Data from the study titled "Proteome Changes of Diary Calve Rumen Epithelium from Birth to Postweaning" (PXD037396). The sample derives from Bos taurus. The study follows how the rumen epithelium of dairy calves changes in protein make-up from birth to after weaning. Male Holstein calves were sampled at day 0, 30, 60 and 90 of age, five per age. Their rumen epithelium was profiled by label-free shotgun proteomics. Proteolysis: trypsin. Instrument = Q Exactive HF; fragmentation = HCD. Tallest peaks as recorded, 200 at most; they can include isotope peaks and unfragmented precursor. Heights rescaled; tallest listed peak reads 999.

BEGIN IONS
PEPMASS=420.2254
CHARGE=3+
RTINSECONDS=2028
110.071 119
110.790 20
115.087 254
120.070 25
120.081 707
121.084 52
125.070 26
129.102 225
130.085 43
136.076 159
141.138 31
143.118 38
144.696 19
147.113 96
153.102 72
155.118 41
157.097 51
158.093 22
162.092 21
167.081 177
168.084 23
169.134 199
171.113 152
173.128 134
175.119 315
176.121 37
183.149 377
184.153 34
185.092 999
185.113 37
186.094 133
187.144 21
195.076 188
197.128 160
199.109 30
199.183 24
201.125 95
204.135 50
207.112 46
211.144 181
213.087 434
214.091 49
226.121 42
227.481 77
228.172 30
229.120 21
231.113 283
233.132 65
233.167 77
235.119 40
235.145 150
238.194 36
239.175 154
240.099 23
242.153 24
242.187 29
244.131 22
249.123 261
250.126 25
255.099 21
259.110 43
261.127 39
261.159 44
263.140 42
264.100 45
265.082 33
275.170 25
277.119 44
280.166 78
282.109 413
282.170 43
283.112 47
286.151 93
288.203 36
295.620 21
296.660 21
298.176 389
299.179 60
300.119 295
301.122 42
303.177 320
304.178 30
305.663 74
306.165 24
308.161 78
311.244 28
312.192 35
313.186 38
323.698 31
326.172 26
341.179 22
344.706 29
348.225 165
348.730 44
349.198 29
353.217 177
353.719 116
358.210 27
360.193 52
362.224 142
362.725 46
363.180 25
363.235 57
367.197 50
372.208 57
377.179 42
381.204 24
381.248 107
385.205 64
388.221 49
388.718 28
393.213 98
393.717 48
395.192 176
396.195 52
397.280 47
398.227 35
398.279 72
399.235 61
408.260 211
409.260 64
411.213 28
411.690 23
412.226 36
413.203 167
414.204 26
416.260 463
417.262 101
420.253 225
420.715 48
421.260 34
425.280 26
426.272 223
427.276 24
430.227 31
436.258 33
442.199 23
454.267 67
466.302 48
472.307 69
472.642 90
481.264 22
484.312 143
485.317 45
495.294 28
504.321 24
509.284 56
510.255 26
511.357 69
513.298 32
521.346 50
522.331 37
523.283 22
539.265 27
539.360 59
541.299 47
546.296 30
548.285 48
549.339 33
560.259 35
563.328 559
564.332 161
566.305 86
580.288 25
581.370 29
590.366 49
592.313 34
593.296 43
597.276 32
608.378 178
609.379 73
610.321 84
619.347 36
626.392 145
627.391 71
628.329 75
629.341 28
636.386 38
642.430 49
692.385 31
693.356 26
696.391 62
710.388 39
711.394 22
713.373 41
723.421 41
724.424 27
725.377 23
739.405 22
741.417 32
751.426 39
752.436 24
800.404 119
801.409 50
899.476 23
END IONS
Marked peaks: y1 at 147.113, y2 at 204.135, y3 at 275.170, y4 at 412.226, y5 at 509.284, y6 at 566.305, y7 at 713.373, y8 at 800.404, y9 at 899.476, b2 at 197.128, b3 at 360.193, b5 at 546.296, b6 at 693.356, y1-H2O at 129.102, y1-NH3 at 130.085, a2 at 169.134, imm H at 110.071, imm F at 120.081, imm Y at 136.076, imm F M+1 at 121.084, y8 M+1 at 801.409
Sequences that fit:
1) [+26.0157]-VAYVSFGPHAGK, probability 30%
2) anything else, probability 70%